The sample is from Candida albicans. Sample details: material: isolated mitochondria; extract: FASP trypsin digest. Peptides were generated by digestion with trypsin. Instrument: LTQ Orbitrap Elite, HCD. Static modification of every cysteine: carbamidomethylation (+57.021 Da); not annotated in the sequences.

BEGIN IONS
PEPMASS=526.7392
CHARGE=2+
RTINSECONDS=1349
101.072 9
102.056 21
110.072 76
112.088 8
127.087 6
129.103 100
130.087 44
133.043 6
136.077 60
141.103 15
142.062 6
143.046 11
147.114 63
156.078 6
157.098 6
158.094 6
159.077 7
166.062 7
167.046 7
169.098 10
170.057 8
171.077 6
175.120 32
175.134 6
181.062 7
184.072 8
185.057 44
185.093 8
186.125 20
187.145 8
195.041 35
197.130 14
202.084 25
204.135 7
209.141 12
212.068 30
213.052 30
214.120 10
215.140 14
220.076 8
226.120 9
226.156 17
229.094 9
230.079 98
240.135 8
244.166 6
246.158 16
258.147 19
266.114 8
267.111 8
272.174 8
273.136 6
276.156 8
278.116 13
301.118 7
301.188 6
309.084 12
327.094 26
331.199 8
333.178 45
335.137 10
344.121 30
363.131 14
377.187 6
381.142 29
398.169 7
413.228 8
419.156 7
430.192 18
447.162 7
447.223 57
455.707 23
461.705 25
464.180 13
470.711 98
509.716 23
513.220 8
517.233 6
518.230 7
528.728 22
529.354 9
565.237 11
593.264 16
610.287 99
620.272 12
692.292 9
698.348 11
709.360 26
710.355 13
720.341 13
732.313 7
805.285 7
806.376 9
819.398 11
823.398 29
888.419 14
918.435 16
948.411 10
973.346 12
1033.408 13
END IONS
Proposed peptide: DNNVYNGEK (near certain, 99%)
Modified residues: none
Calculated monoisotopic mass: 1051.4571 Da
Error: +6.4 ppm
Share of listed intensity explained: 47%
Cleavages seen: 7 of 8
Source protein: Clathrin heavy chain (CHC1, A0A1D8PPS9)
Protein positions: 752-760
Species: Candida albicans
Peak annotations: 147.114: y1+ +K; 276.156: y2+ +E; 333.178: y3+ +G; 447.223: y4+ +N; 610.287: y5+ +Y; 709.360: y6+ +V; 823.398: y7+ +N; 230.079: b2+ +DN; 344.121: b3+ +N; 129.103: y1-H2O+; 130.087: y1-NH3+; 258.147: y2-H2O+; 430.192: y4-NH3+; 593.264: y5-NH3+; 806.376: y7-NH3+; 212.068: b2-H2O+; 213.052: b2-NH3+; 327.094: b3-NH3+; 202.084: a2+; 518.230: precursor-NH3++; 301.118: NGE internal; 335.137: YNG internal; 377.187: NVY internal; 464.180: YNGE internal; 102.056: immonium E; 136.077: immonium Y